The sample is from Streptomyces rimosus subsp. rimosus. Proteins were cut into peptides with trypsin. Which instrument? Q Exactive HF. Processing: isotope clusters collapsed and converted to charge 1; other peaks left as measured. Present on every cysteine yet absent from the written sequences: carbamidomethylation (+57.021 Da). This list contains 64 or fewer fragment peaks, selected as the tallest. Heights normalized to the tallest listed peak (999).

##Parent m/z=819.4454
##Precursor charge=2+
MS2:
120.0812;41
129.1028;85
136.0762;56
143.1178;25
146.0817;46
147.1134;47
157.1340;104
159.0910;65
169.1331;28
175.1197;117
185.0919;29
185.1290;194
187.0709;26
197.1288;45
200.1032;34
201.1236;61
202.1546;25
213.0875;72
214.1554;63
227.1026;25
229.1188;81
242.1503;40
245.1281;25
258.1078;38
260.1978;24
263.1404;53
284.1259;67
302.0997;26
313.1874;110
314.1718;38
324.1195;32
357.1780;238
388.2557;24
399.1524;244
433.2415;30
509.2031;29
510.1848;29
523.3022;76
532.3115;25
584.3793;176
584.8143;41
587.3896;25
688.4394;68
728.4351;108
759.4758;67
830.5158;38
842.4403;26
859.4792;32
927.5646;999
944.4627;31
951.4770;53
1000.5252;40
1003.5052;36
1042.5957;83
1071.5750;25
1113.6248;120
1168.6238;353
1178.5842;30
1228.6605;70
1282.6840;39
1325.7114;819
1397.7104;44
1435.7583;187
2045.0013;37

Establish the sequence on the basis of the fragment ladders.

Neutral precursor mass: 1636.876 Da, from m/z 819.4454 at charge 2+.

The y series goes from the C-terminus, and its starting value is water plus a proton (19.018):
y1 175.1197: +156.1019 = R
y(n) 587.3896: +412.2699 = a gap, not read here
y(n) 688.4394: +101.0498 = T
y(n) 759.4758: +71.0364 = A
y(n) 830.5158: +71.0400 = A
y(n) 927.5646: +97.0488 = P
y(n) 1042.5957: +115.0311 = D
y(n) 1113.6248: +71.0291 = A
y(n) 1228.6605: +115.0357 = D
y(n) 1325.7114: +97.0509 = P
Spacing between the final y ion and MH+: 312.17 = a gap, not read here

b ladder, starting at 1.007 for a proton, read from the N-terminus:
b2 185.1290: +184.1217 = maybe A + L/I; order not shown
b3 313.1874: +128.0584 = Q

From these steps alone: <184.1217>QPDADPAAT<412.2699>R.

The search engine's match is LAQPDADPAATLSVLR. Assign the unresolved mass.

LA accounts for the 184.1217 gap (calc. 184.121).
LSVL accounts for the 412.2699 gap (calc. 412.269).
The whole peptide comes to 1636.878 Da, against 1636.876 measured.

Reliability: 99%
Explained peaks: a2 = 157.1340; y1 = 175.1197; int. PD-CO = 185.0919; b2 = 185.1290; int. DA = 187.0709; int. AQ = 200.1032; int. LS = 201.1236; int. PD = 213.0875; int. PDA = 284.1259; int. DAD = 302.0997; b3 = 313.1874; int. PDAD = 399.1524; y5 = 587.3896; y6 = 688.4394; y7 = 759.4758; y8 = 830.5158; y9 = 927.5646; y10 = 1042.5957; y11 = 1113.6248; y12 = 1228.6605; y13 = 1325.7114; y14-H2O = 1435.7583